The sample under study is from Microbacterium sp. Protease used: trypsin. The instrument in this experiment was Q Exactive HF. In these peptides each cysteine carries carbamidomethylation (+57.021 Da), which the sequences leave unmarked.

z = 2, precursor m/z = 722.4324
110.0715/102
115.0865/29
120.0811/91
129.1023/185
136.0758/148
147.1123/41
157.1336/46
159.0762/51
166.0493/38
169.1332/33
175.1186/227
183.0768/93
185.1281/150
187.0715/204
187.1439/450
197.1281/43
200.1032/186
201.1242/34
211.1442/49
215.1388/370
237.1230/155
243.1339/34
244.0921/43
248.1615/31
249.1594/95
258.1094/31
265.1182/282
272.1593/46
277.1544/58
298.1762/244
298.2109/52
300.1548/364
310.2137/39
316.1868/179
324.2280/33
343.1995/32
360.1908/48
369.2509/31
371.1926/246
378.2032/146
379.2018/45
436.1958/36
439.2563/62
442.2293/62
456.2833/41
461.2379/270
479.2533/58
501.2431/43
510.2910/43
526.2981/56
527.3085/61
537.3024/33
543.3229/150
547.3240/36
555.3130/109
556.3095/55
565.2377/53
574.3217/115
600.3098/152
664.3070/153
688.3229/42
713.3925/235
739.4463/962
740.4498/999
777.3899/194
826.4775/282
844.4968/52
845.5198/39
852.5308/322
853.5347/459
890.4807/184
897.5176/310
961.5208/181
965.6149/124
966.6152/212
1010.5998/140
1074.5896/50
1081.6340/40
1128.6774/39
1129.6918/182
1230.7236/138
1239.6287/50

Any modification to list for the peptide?
No, there is none to report.

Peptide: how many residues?
A total of 13 residues.

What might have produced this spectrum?
TLTYIIPVPGTLR (secure, 99%)

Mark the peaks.
136.0758 is Y immonium; 175.1186 is y1; 187.1439 is a2; 197.1281 is b2-H2O; 215.1388 is b2; 272.1593 is int. GTL; 298.1762 is b3-H2O; 310.2137 is int. IPV; 316.1868 is b3; 324.2280 is int. IIP; 360.1908 is int. LTY-H2O; 378.2032 is int. LTY; 461.2379 is b4-H2O; 479.2533 is b4; 526.2981 is y5-NH3; 543.3229 is y5; 574.3217 is b5-H2O; 739.4463 is y7; 852.5308 is y8; 965.6149 is y9; 1128.6774 is y10
Apparently also in the isolation window: GELALAILVENM[Oxidation]R [z=2] - 187.0715 is b2; 300.1548 is b3; 371.1926 is b4; 436.1958 is y3; 555.3130 is b6; 565.2377 is y4; 664.3070 is y5; 777.3899 is y6; 890.4807 is y7